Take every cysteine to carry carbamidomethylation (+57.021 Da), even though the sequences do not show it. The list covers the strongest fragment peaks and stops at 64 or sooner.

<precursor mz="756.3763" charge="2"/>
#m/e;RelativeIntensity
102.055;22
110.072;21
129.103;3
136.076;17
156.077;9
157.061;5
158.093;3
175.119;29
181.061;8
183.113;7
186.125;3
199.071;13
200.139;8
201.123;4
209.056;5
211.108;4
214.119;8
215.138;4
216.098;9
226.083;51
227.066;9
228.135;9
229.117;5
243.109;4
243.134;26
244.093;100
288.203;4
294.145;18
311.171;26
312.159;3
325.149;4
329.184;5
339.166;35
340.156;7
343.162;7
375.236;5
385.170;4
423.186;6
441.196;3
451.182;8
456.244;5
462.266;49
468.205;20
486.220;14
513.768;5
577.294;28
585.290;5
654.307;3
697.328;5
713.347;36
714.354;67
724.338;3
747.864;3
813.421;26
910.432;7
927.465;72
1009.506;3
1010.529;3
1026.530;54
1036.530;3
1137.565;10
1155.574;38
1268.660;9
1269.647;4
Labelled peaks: 175.119 [y1 +R]; 288.203 [y2 +L]; 375.236 [y3 +S]; 462.266 [y4 +S]; 577.294 [y5 +D]; 714.354 [y6 +H]; 813.421 [y7 +V]; 927.465 [y8 +N]; 1026.530 [y9 +V]; 513.768 [y9^2]; 1155.574 [y10 +E]; 1268.660 [y11 +L]; 244.093 [b2 +EN]; 486.220 [b4 +LE]; 585.290 [b5 +V]; 158.093 [y1-NH3]; 697.328 [y6-NH3]; 910.432 [y8-NH3]; 1009.506 [y9-NH3]; 1137.565 [y10-H2O]; 226.083 [b2-H2O]; 227.066 [b2-NH3]; 339.166 [b3-H2O]; 468.205 [b4-H2O]; 102.055 [a1]; 216.098 [a2]; 329.184 [a3]; 747.864 [p-NH3^2]; 183.113 [internal-SL-H2O]; 186.125 [internal-VN-CO]; 200.139 [internal-NL-CO]; 201.123 [internal-SL]; 211.108 [internal-EV-H2O]; 214.119 [internal-VN]; 215.138 [internal-LE-CO]; 228.135 [internal-NL]; 229.117 [internal-EV]; 243.134 [internal-LE]; 325.149 [internal-EVN-H2O]; 343.162 [internal-EVN]; 456.244 [internal-NLEV]; 110.072 [Imm-H]
ID: ENLEVNVHDSSLR
How sure: 99%
Formula: C62H102N20O24; Calculated monoisotopic mass: 1510.7376 Da; Mass error: +0.3 ppm; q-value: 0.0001; Organism: Cupriavidus necator; Observed mass: 1510.738 Da

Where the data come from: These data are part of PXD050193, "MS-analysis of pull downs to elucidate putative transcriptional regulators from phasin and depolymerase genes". The sample derives from Cupriavidus necator H16. The sample: strain: Re2058/pCB113 (derived from H16); material: promoter pull-down eluate from crude protein extract; medium: mineral salts medium with canola oil and urea; treatment: promoter DNA pull-down. The proteins were cleaved with trypsin. MS used: Q Exactive HF. Fragments with a clear isotope pattern were recalculated as singly charged ions.